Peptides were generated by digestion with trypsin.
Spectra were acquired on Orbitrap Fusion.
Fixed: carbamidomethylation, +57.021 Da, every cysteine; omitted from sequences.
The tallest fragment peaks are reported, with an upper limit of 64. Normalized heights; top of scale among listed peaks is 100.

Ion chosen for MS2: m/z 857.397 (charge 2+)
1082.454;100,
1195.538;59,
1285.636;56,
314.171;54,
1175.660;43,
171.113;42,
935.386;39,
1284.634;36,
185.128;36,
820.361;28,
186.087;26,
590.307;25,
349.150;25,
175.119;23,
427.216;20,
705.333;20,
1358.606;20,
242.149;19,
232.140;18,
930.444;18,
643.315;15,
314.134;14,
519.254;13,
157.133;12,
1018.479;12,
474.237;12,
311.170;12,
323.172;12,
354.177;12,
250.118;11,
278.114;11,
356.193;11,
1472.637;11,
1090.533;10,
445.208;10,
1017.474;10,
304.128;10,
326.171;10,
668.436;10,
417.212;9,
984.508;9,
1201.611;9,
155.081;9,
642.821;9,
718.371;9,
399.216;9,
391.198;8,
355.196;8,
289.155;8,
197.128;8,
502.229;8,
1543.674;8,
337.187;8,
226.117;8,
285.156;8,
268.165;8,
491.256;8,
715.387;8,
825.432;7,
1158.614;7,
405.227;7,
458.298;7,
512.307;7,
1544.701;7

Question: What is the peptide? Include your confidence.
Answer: AVANYLFDDDNAMVR, almost certain

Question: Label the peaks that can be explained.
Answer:
  171.113 b2
  175.119 y1
  242.149 b3
  285.156 VAN internal
  349.150 ANY internal
  356.193 b4
  391.198 NYL internal
  405.227 y3
  491.256 a5
  502.229 b5-NH3
  519.254 b5
  590.307 y5
  705.333 y6
  820.361 y7
  935.386 y8
  1082.454 y9
  1195.538 y10
  1358.606 y11
  1472.637 y12
  1543.674 y13
Looks chimeric with: LAEIPGLSPVGGCLDGR (2+), giving b2 185.128, y2 232.140, b3 314.171, y9 930.444, y10 1017.474, y13 1284.634